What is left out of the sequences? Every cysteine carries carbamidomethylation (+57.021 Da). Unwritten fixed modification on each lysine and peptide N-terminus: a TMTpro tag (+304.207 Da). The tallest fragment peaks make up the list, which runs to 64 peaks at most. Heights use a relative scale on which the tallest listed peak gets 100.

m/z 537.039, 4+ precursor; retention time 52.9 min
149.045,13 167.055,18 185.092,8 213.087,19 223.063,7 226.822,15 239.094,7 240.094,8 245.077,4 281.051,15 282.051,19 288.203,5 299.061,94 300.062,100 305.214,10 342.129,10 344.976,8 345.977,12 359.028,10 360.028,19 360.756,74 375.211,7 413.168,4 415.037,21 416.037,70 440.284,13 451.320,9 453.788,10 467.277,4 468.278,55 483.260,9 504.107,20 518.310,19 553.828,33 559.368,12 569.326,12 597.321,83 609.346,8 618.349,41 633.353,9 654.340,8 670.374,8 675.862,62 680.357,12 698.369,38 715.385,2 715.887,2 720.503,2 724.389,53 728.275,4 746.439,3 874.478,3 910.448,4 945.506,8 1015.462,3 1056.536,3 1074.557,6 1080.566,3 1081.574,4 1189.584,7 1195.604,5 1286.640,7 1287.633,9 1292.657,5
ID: YETPDEAEADIRK
Conf.: high, 99%
Modified residues: only the fixed ones
Calculated mass: 2144.1247 Da
Intensity explained: 51%
Backbone bonds with an ion: 10 of 12
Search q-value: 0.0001
Precursor neutral mass: 2144.127 Da
Stretches of unproven order: A9-D10, I11-R12
Peak labels:
m/z 185.092: PD-28 internal
m/z 213.087: PD internal
m/z 245.077: DE internal
m/z 305.214: whole tag
m/z 342.129: PDE internal
m/z 360.756: y3(2+)
m/z 413.168: PDEA internal
m/z 440.284: a1
m/z 451.320: y1
m/z 453.788: y5(2+)
m/z 468.278: b1
m/z 483.260: y10(3+)
m/z 518.310: y6(2+)
m/z 553.828: y7(2+)
m/z 569.326: a2
m/z 597.321: b2
m/z 609.346: y8-18(2+)
m/z 618.349: y8(2+)
m/z 670.374: a3
m/z 675.862: y9(2+)
m/z 680.357: b3-18
m/z 698.369: b3
m/z 715.385: y10-18(2+)
m/z 715.887: y10-18(2+) M+1
m/z 720.503: y3
m/z 724.389: y10(2+)
m/z 910.448: b5

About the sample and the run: The digestion used trypsin. The peptides were measured on Orbitrap Fusion Lumos.